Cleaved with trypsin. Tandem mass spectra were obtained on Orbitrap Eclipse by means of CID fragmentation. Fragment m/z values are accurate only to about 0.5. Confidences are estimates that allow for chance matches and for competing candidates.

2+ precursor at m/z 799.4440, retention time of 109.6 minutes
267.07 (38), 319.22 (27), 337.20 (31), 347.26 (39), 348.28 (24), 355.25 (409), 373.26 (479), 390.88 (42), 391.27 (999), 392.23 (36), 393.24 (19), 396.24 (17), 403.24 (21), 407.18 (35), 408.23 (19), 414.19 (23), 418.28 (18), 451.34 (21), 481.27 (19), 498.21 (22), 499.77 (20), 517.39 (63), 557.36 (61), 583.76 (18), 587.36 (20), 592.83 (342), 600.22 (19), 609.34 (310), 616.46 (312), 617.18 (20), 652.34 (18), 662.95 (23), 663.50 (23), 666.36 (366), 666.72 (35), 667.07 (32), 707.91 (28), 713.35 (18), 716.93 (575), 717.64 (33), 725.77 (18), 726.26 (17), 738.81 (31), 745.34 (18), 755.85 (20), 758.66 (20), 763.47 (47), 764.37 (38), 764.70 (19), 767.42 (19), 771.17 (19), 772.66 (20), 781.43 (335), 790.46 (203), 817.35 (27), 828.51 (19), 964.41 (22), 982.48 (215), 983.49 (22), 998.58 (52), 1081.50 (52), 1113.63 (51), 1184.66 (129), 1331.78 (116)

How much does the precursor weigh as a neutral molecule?
It is 1596.873 Da, since (m/z − 1.00728) × 2 gives that value.

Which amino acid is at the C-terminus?
Phenylalanine, written F.

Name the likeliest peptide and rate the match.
{"(+304.21)-LVVPDGLDAFTF": 0.99}

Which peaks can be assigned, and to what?
267.07  y2+
414.19  y3+
600.22  y5+
982.48  y9+
1081.50  y10+
418.28  b1+
517.39  b2+
616.46  b3+
828.51  b5+
998.58  b7+
1113.63  b8+
1184.66  b9+
1331.78  b10+
964.41  y9-H2O+
790.46  p-H2O++
983.49  y9+ isotope

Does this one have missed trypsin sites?
No, none.

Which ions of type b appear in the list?
b1, b2, b3, b5, b7, b8, b9 and b10.

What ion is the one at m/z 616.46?
At m/z 616.46 the ion is b3+, which denotes the first 3 residues (LVV), charge 1+.